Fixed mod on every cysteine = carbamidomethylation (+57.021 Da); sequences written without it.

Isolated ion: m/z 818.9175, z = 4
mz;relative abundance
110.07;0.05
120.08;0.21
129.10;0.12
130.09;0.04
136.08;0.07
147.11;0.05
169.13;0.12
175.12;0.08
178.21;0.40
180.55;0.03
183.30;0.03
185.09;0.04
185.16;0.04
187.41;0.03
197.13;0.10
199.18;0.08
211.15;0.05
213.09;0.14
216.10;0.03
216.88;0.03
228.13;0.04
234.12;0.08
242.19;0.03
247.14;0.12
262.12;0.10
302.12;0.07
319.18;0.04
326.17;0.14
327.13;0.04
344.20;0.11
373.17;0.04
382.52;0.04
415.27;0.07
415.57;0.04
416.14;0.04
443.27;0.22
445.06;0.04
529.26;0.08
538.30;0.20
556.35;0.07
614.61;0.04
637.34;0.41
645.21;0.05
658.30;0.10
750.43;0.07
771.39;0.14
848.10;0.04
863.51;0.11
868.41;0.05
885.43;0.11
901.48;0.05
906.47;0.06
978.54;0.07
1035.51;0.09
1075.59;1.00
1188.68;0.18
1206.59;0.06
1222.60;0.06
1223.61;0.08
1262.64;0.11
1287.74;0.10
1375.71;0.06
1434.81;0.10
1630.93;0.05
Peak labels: y1 = 175.12, y5 = 637.34, y5^2 = 319.18, y6 = 750.43, y7 = 863.51, y8 = 978.54, y9 = 1075.59, y9^2 = 538.30, y10 = 1188.68, y11 = 1287.74, y12 = 1434.81, y14 = 1630.93, b5 = 529.26, b6 = 658.30, b7 = 771.39, b8 = 885.43, b8-NH3 = 868.41, internal PV-CO = 169.13, internal DP-CO = 185.09, internal PV = 197.13, internal IP = 211.15, internal DP = 213.09, internal IN = 228.13, internal VF = 247.14, internal IPD = 326.17, internal NDP = 327.13, internal PVF = 344.20, internal GDNE = 416.14, internal PVFV = 443.27, internal PVFVI = 556.35, imm. H = 110.07, imm. F = 120.08
Ranked matches:
  N(+0.98)GEKVEINIGDNENDPVFVIPDILPHLDR, secure, 99%
Formula: C144H226N38O49; Calculated mass: 3271.6361 Da; Error: +1.5 ppm; Observed mass: 3271.641 Da

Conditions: The sample under study is from Borreliella burgdorferi. Conditions of this sample: run type: fraction series; strain: B31-5A4; extract: total proteome, high pH reversed-phase fractionation; fraction: fraction 3.